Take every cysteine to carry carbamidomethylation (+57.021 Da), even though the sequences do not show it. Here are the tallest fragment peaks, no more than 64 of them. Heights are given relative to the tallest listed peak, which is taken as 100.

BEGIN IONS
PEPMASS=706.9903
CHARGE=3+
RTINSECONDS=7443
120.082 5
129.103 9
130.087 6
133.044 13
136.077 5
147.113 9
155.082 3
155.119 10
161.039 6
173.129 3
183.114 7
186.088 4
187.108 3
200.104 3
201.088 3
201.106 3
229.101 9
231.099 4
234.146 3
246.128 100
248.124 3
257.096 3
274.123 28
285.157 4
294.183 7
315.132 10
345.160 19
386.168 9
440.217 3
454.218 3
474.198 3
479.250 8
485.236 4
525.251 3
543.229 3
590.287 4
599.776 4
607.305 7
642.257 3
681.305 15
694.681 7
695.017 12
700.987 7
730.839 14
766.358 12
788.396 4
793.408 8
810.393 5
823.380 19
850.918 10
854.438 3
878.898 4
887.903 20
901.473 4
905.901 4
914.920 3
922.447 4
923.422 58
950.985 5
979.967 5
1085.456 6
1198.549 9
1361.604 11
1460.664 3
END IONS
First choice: CLAENAVYLCDREACFK
Chance of being right: 99%
Molecular formula: C89H139N25O29S3
Fragment ions:
246.128 a2
923.422 y15++
274.123 b2
887.903 y14++
823.380 y13++
345.160 b3
681.305 y10++
730.839 y11++
133.044 a1
766.358 y12++
1361.604 y10
315.132 int AEN
1198.549 y9
147.113 y1
386.168 int AENA
129.103 y1-H2O
700.987 precursor-H2O+++
294.183 y2
1085.456 y8
130.087 y1-NH3
120.082 imm F
136.077 imm Y
979.967 y16++
810.393 y6
599.776 y9++
878.898 y14-H2O++
285.157 int NAV
186.088 int NA
201.088 int AE
543.229 y8++
454.218 y3
1460.664 y11
642.257 b6-NH3
525.251 y4

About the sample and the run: Material from Homo sapiens was analysed. Recorded for this sample: material: colorectal tissue, microdissected cells (FFPE); clinical group: adenoma. The sample was digested using trypsin. Peptide fragmentation: HCD.